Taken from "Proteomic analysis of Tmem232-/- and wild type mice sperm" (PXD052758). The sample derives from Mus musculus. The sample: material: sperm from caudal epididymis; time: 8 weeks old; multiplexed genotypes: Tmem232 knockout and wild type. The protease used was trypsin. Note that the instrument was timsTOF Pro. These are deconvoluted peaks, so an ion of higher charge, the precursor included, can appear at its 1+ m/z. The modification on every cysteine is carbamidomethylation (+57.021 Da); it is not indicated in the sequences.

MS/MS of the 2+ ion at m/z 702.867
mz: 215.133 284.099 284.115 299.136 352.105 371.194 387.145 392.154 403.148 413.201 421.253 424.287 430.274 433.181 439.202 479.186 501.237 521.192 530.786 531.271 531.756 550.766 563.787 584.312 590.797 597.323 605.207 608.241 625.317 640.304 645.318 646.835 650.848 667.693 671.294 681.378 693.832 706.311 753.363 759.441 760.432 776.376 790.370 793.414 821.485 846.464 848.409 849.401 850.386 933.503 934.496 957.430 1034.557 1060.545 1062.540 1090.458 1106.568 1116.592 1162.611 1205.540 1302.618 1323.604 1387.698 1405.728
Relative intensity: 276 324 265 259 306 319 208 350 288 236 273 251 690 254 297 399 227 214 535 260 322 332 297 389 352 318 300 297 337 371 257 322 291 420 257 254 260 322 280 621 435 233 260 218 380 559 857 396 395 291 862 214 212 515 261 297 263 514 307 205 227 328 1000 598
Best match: LEQTSSSLEAALR
Chance of being right: 0.90
Mods: none | Chemical formula: C58H101N17O23 | Monoisotopic mass: 1403.7256 Da | Matched intensity: 13% | Bonds covered: 6 of 12 | From protein: Caskin-2 (Caskin2, Q8VHK1) | Residues the ladder does not order: L1-E2, S7-E9, A10-R13
Labelled peaks:
b3: 371.194
y4: 430.274
y7: 759.441
y8: 846.464
y9: 933.503
y10: 1034.557
y11: 1162.611